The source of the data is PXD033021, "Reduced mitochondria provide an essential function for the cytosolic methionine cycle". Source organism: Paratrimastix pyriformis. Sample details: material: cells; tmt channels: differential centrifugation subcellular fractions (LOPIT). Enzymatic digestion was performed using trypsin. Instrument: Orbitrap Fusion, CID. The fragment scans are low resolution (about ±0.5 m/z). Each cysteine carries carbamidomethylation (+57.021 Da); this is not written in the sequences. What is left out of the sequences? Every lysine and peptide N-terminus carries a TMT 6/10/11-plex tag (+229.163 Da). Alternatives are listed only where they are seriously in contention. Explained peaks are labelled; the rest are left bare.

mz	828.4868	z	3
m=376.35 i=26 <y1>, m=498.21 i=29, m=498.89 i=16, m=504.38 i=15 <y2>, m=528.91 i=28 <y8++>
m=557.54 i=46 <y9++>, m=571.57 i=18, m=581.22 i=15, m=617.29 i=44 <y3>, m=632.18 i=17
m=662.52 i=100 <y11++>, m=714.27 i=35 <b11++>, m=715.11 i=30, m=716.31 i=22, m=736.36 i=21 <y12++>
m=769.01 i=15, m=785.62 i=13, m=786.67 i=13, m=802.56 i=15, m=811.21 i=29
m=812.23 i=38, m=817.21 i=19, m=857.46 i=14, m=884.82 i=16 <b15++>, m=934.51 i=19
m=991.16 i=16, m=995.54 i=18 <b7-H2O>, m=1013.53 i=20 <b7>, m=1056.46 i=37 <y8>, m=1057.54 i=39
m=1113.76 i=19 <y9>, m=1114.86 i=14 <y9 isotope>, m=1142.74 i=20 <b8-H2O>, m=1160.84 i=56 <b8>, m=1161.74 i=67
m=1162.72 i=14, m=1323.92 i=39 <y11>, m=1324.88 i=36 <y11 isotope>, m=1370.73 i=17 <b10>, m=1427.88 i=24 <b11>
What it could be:
1. LAWLQATFPLGPGDAVLQK: 99%
Modified residues: only the fixed ones | Explained intensity: 58% | Residues whose order the peaks leave open: L1-T7, P9-L10, P12-A15